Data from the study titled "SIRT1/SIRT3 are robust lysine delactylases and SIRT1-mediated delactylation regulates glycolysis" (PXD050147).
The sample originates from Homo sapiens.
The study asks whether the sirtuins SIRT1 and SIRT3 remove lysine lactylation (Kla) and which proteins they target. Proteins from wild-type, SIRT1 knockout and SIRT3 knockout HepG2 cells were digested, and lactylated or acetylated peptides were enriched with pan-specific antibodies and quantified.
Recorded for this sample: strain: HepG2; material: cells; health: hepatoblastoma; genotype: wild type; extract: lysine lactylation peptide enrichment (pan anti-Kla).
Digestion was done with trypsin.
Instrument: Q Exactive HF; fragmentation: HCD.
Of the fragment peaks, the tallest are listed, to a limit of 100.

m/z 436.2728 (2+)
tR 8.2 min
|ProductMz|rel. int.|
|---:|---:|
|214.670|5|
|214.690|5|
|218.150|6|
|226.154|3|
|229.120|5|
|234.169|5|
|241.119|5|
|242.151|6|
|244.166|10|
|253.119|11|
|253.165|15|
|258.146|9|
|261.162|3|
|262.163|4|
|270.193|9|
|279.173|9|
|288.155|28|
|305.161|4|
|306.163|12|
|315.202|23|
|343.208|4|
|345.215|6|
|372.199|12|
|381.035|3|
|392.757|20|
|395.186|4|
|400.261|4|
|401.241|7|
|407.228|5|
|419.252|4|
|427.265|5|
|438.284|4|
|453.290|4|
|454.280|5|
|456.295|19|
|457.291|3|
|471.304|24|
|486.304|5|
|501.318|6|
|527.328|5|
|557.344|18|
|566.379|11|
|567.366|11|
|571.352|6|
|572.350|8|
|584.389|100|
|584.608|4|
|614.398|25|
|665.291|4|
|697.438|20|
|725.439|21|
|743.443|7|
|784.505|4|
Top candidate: SK(+72.02)LRPAK [very likely, 90%]
Modified residues: lactylation on K2; Precursor error: +2.7 ppm; Explained intensity: 56%; Cleavages seen: 6 of 6; Source protein: SH3 and PX domain-containing protein 2B (SH3PXD2B, A1X283); Residues: 668-674
Fragment assignments: 218.150: y2; 270.193: internal LR; 279.173: b4^2; 288.155: b2; 315.202: y3; 392.757: y6^2; 401.241: b3; 427.265: precursor-18^2; 438.284: internal LRPA; 453.290: y4-18; 454.280: y4-17; 471.304: y4; 557.344: b4; 567.366: y5-17; 584.389: y5; 697.438: a6; 725.439: b6; 784.505: y6